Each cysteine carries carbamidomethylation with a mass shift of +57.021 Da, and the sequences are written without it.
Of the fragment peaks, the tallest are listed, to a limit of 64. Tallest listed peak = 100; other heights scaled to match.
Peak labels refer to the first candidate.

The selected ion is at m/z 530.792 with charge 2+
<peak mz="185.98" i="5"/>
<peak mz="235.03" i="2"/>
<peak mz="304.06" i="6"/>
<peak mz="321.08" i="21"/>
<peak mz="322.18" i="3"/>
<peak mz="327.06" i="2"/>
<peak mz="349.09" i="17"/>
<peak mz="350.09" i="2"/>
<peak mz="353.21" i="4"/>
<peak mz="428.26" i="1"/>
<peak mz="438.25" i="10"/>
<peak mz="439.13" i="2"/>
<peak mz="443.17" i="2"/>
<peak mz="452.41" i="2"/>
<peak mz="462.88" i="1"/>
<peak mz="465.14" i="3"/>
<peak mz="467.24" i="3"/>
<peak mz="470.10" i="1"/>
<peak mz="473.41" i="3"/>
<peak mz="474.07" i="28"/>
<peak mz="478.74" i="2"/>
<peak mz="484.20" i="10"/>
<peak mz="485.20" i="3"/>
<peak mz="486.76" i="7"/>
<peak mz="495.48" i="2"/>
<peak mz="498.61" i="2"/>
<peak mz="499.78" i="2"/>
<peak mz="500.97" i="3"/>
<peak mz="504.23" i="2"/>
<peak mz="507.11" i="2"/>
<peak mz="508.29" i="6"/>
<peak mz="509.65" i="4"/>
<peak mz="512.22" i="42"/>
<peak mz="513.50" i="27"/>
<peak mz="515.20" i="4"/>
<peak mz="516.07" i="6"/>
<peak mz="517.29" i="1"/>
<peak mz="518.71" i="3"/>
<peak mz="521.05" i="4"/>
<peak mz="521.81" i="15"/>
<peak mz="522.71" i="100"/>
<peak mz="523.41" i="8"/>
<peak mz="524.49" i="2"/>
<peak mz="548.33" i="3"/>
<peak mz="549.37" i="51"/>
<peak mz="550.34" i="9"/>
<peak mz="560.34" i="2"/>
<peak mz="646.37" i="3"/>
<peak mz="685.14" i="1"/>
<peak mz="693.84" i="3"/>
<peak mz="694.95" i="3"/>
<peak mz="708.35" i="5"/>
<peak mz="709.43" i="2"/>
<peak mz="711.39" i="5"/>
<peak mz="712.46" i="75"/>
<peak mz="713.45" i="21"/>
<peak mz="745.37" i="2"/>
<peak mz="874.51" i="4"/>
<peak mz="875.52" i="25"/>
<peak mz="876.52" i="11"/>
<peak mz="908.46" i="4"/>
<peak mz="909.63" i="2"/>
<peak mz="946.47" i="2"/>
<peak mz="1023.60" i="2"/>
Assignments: 185.98: b3; 321.08: a4; 349.09: b4; 350.09: b4 isotope; 353.21: y3; 438.25: y7²⁺; 474.07: y8²⁺; 484.20: a5; 512.22: b5; 521.81: precursor-H2O²⁺; 522.71: precursor-NH3²⁺; 549.37: y5; 550.34: y5 isotope; 708.35: b7; 709.43: b7 isotope; 712.46: y6; 713.45: y6 isotope; 875.52: y7; 876.52: y7 isotope; 908.46: b9; 909.63: b9 isotope
Likeliest peptide: GGAYYPVTVK[+6.0201] [99%]
PTMs: a heavy SILAC label on K10 | Explained intensity: 76% | Backbone bonds with an ion: 6 of 9 | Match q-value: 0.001 | Protein's organism: Homo sapiens | Measured neutral mass: 1059.569 Da

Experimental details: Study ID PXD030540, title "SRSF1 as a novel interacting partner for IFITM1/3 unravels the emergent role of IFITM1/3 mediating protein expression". organism=Homo sapiens. The study looks for protein interaction partners of IFITM1 in SiHa cervical cancer cells, to explain how IFITM1/3 support interferon gamma induced synthesis of proteins such as HLA-B. SBP-tagged IFITM1 or empty SBP vector was expressed in SILAC light or heavy labelled cells, and streptavidin pull-downs at 24 h and 48 h after transfection were mixed and analysed by LC-MS/MS. Sample conditions: strain: SiHa; material: cell lysate streptavidin pull-down eluate; time: 24 h after transfection; extract: streptavidin affinity purification; silac mix: SBP-IFITM1 pull-down vs SBP-empty vector pull-down. Protein digestion was performed with trypsin. MS2 spectra: CID, acquired on LTQ Orbitrap Elite. Expect fragment mass errors of up to 0.5 m/z.